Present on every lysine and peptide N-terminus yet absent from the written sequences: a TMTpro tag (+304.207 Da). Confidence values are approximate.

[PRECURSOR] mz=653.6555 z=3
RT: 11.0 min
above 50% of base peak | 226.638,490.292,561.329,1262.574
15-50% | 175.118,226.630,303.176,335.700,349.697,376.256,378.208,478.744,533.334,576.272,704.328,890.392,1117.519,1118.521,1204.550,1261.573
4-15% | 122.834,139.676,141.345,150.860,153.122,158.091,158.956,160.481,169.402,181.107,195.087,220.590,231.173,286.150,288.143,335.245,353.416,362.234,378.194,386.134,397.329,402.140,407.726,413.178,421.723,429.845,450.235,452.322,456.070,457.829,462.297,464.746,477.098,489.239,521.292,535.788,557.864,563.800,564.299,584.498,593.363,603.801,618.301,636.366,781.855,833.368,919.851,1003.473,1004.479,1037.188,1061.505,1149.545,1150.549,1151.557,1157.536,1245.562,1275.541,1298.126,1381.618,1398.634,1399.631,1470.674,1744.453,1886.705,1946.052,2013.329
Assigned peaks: y(1) +R (175.12); y(2) +Q (303.18); y(4) +GE (489.24); y(5) +S (576.27); y(6) +Q (704.33); y(7) +E (833.37); y(8) +G (890.39); y(9) +L (1003.47); y(11) +GG (1117.52); y(12) +S (1204.55); y(13) +G (1261.57); y(14) +H (1398.63); b(1) +G (362.23); b(2) +Q (490.29); b(3) +A (561.33); b(4)++ +H (349.70); b(5)++ +G (378.21); b(6)++ +S (421.72); b(7)++ +G (450.24); b(8)++ +G (478.74); b(10)++ +LG (563.80); y(1)-NH3 (158.09); y(2)-NH3 (286.15); a(2) (462.30); a(3) (533.33); int. HG (195.09); y(9) iso1 (1004.48); y(11) iso1 (1118.52); y(14) iso1 (1399.63)
Putative IDs:
- GQAHGSGGLGEQSGEQR, probability 99%
Precursor mass error: -4.1 ppm | Intensity explained: 52% | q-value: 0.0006 | From protein: N-terminal amino-acid N(alpha)-acetyltransferase NatA (Naa10, Q8R2U5) | Protein's organism: Mus musculus | Residues the ladder does not order: G14-E15

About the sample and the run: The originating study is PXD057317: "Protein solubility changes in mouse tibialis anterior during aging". The sample under study is from Mus musculus. The study examines age-related changes in protein solubility (the insoluble proteome) in mouse tibialis anterior muscle. Soluble and insoluble tissue fractions from mice of different ages were labelled with 18-plex TMT, pooled, and fractionated before LC-MS/MS. The protein sample was treated with trypsin for digestion. Acquisition details: instrument Orbitrap Exploris 480, fragmentation HCD.